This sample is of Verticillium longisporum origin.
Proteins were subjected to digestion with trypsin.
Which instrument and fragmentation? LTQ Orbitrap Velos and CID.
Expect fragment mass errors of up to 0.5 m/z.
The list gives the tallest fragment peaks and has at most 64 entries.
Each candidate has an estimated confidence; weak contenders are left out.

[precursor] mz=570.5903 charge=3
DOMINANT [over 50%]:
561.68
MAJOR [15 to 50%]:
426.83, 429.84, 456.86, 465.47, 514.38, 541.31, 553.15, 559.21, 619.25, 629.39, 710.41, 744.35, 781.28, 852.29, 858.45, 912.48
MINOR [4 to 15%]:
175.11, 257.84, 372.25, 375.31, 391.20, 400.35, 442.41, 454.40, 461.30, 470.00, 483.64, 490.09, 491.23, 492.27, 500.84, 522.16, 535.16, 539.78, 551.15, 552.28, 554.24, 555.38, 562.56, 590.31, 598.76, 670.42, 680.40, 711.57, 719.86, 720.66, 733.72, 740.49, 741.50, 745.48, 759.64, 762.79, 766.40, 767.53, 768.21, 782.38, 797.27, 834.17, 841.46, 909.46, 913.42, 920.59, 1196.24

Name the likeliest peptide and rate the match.
WM[+15.9949]GVGYAANDDPEIR
Probability correct: 99%

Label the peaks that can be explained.
175.11: y1 | 514.38: y4 | 257.84: y4++ | 629.39: y5 | 744.35: y6 | 858.45: y7 | 429.84: y7++ | 465.47: y8++ | 500.84: y9++ | 490.09: b4 | 710.41: b6 | 781.28: b7 | 852.29: b8 | 426.83: b8++ | 541.31: b10++ | 598.76: b11++ | 768.21: b14++ | 400.35: y3-NH3 | 841.46: y7-NH3 | 912.48: y8-NH3 | 711.57: b6 13C | 745.48: y6 13C | 782.38: b7 13C | 913.42: y8-NH3 13C

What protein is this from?
1,3-beta-glucanosyltransferase (HYQ45_008101, A0A8I2ZMX8), residues 191 to 205 (not unique: other genes encoding it, 1).